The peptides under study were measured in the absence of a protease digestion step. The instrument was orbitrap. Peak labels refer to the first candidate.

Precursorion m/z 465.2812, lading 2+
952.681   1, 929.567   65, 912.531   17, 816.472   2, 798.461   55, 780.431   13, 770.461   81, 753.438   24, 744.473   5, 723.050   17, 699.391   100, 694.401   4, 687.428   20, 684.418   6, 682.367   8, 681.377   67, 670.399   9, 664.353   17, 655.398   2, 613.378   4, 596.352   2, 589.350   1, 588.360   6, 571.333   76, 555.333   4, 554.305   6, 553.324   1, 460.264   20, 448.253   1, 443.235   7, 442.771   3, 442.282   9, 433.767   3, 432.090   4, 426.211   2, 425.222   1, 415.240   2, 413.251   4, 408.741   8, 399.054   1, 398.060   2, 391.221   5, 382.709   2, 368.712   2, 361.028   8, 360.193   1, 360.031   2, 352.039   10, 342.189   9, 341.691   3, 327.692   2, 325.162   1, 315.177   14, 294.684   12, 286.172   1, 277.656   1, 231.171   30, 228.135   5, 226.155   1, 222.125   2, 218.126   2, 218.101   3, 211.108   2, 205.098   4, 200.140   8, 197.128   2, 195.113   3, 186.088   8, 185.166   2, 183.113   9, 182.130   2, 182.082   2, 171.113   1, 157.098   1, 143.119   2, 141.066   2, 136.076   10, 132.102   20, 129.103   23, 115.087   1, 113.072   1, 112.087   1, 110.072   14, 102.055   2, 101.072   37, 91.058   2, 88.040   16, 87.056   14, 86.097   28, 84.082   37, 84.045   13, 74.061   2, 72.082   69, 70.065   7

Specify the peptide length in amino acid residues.
Residues: 8.

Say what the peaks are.
132.102 → y1
231.171 → y2
744.473 → y6
186.088 → b2
342.189 → b3
443.235 → b4
222.125 → b4++
571.333 → b5
286.172 → b5++
699.391 → b6
798.461 → b7
325.162 → b3-NH3
425.222 → b4-H2O
426.211 → b4-NH3
553.324 → b5-H2O
554.305 → b5-NH3
277.656 → b5-NH3++
681.377 → b6-H2O
682.367 → b6-NH3
391.221 → b7-NH3++
87.056 → a1
415.240 → a4
770.461 → a7
200.140 → int. QV-CO
228.135 → int. QV
72.082 → V immonium
74.061 → T immonium
84.045 → Q-NH3 immonium
84.082 → K-NH3 immonium
86.097 → L/I immonium
101.072 → Q immonium
112.087 → R-NH3 immonium

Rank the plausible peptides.
1) NARTKQVL, 0.99

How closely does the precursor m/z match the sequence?
Calculated m/z: 465.2800; error: +2.6 ppm.

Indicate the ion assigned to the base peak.
Peak m/z 699.391 -> b6: the first 6 residues (NARTKQ), charge 1+.

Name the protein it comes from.
Fibronectin type III and SPRY domain-containing protein 1 (FSD1, Q9BTV5), residues 437 to 444.

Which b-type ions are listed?
b2, b3, b4, b5, b6 and b7.